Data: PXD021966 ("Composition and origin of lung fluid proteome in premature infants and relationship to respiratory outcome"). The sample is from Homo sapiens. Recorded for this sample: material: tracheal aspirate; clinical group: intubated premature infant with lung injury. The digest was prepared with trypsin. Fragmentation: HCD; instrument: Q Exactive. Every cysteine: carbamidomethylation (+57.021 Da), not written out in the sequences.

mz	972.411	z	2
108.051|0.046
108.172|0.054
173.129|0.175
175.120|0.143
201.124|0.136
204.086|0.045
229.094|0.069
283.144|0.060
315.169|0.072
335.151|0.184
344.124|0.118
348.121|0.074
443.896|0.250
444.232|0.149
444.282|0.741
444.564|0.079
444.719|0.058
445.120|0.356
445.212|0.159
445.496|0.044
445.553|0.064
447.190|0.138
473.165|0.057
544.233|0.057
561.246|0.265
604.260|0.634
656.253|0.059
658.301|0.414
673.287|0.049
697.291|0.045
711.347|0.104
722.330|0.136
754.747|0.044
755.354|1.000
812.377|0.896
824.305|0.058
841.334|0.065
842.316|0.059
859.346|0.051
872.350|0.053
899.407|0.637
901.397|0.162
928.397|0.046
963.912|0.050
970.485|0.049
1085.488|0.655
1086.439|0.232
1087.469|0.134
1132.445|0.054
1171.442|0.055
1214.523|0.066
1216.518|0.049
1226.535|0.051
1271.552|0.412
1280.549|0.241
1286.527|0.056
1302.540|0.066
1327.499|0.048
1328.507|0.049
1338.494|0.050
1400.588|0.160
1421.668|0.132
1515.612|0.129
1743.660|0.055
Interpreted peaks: 175.12 = y1 +R; 335.15 = y2 +C; 561.25 = y4 +PE; 658.30 = y5 +P; 755.35 = y6 +P; 812.38 = y7 +G; 899.41 = y8 +S; 1085.49 = y9 +W; 1214.52 = y10 +E; 1271.55 = y11 +G; 1400.59 = y12 +E; 1515.61 = y13 +D; 872.35 = y15(2+) +NN; 201.12 = b2 +TV; 315.17 = b3 +N; 544.23 = b5 +ND; 673.29 = b6 +E; 859.35 = b8 +GE; 1132.45 = b10 +WS; 1286.53 = b12 +GP; 656.25 = b6-NH3; 841.33 = b8-H2O; 842.32 = b8-NH3; 173.13 = a2; 963.91 = precursor-NH3(2+); 229.09 = internal NN; 344.12 = internal NND; 473.17 = internal NNDE
Peptide matches:
1. TVNNDEGEWSGPPPECR [99%]
Chemical formula: C80H118N24O31S
Explained intensity: 56%
Backbone bonds with an ion: 14 of 16
Species: Homo sapiens
Peptide ends: one end was not made by the enzyme
Residues the ladder does not order: T1-V2, P14-E15